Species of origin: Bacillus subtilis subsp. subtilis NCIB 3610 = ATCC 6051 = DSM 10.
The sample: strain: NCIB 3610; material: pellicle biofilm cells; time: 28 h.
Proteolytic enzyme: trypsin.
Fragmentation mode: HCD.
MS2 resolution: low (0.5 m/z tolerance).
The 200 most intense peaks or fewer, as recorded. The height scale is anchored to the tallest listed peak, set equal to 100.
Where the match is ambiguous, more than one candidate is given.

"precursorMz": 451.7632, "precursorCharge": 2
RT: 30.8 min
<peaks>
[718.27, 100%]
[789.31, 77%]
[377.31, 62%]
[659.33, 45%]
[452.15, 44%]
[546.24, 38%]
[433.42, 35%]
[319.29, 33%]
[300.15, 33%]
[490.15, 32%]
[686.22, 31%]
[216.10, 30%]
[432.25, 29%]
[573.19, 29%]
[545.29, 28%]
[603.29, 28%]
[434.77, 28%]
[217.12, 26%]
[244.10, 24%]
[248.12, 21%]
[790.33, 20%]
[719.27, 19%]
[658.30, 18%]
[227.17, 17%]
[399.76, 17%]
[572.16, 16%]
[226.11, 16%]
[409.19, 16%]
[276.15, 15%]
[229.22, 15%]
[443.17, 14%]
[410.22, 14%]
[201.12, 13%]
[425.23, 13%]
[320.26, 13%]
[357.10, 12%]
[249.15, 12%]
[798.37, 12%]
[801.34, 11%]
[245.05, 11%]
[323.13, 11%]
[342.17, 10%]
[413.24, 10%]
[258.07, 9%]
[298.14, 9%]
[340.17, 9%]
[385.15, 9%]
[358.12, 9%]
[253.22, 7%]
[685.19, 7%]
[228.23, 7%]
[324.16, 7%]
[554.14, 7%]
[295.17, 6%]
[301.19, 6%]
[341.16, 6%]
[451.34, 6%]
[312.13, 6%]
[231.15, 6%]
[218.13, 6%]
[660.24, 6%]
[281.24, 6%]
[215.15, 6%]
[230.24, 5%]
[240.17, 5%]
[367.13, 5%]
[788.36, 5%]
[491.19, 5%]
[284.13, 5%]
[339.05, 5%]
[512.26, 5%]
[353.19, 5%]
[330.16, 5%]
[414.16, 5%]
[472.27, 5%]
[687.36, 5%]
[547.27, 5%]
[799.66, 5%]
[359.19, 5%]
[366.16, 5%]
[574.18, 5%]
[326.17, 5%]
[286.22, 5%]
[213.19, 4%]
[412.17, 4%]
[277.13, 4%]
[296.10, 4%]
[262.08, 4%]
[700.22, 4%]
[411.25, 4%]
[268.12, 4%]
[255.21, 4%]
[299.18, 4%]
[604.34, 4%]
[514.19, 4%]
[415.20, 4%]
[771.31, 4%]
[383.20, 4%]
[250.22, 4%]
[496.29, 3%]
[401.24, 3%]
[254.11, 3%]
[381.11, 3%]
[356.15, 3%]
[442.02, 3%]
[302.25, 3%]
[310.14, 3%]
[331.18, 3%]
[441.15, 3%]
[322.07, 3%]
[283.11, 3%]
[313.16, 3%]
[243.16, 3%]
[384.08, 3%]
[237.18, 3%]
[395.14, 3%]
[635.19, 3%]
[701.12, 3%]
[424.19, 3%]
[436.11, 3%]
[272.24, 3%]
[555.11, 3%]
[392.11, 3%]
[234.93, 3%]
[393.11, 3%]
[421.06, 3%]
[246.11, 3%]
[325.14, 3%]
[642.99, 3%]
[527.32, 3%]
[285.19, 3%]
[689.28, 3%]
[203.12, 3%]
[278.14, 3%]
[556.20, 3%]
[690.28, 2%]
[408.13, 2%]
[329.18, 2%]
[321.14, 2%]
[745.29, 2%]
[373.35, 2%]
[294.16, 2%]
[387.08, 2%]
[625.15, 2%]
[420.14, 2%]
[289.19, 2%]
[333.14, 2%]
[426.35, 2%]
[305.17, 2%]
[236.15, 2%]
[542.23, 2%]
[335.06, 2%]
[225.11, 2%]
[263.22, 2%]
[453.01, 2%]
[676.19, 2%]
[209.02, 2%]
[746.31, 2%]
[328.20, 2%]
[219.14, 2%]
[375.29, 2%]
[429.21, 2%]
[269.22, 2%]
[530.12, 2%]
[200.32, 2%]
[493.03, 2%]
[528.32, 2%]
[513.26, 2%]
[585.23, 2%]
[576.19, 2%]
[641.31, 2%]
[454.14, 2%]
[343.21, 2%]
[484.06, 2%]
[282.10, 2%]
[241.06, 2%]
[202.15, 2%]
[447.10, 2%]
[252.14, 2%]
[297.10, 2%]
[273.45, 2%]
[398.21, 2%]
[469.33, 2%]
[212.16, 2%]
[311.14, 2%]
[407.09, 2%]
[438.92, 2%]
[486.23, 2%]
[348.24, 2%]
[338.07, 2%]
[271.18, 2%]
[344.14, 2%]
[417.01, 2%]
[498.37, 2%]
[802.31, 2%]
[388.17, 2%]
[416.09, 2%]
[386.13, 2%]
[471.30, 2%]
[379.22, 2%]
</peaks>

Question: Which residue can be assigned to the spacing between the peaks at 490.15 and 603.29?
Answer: For a gap of 113.14, the match is leucine or isoleucine (L/I), with residue mass 113.08.

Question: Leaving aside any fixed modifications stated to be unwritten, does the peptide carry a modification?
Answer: No.

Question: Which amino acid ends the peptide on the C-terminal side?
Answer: Lysine, K.

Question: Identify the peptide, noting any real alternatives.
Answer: LADIITEK
Confidence: 99%

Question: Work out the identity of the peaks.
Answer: 258.07 y(2)-H2O, 276.15 y(2), 300.15 b(3), 377.31 y(3), 385.15 a(4), 413.24 b(4), 490.15 y(4), 491.19 y(4) iso1, 603.29 y(5), 604.34 y(5) iso1, 718.27 y(6), 719.27 y(6) iso1, 789.31 y(7), 790.33 y(7) iso1

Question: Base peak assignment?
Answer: m/z 718.27, ion y(6), the last 6 residues (DIITEK), charge 1+.

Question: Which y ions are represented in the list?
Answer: y2, y3, y4, y5, y6 and y7.